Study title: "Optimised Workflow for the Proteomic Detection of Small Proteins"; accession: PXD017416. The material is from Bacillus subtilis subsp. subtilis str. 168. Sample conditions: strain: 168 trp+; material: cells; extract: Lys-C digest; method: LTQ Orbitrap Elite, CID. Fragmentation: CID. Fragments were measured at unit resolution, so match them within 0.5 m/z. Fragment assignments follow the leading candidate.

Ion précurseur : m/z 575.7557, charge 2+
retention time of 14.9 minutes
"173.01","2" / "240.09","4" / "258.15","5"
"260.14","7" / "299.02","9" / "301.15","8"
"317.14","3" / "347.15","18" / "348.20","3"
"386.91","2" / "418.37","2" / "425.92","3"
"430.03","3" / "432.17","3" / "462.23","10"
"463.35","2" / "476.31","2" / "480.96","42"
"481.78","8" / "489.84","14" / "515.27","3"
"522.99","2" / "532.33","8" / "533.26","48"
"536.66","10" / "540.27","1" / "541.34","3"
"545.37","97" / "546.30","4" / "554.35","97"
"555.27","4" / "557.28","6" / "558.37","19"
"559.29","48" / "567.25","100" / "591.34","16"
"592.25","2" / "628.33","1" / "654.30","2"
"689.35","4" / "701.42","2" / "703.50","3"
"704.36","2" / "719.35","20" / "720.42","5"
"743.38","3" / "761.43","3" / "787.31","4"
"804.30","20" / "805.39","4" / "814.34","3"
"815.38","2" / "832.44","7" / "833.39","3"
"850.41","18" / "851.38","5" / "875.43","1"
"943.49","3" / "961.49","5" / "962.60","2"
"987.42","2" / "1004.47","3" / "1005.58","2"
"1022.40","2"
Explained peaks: {"347.15": "y3", "462.23": "y4", "591.34": "y5", "719.35": "y6", "850.41": "y7", "489.84": "y8++", "301.15": "b2", "432.17": "b3", "689.35": "b5", "804.30": "b6", "875.43": "b7", "1004.47": "b8", "258.15": "y2-H2O", "701.42": "y6-H2O", "832.44": "y7-H2O", "961.49": "y8-NH3", "480.96": "y8-H2O++", "787.31": "b6-NH3", "987.42": "b8-NH3", "463.35": "y4 isotope", "592.25": "y5 isotope", "720.42": "y6 isotope", "805.39": "b6 isotope", "851.38": "y7 isotope", "962.60": "y8-NH3 isotope", "1005.58": "b8 isotope"}
Match: [Carbamyl]-EQMKEDAEK
Est. probability: 85%
Not ruled out: another sequence or form 15%
Elemental formula: C45H75N13O20S
Error: -0.3 ppm
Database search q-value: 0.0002
Measured neutral mass: 1149.497 Da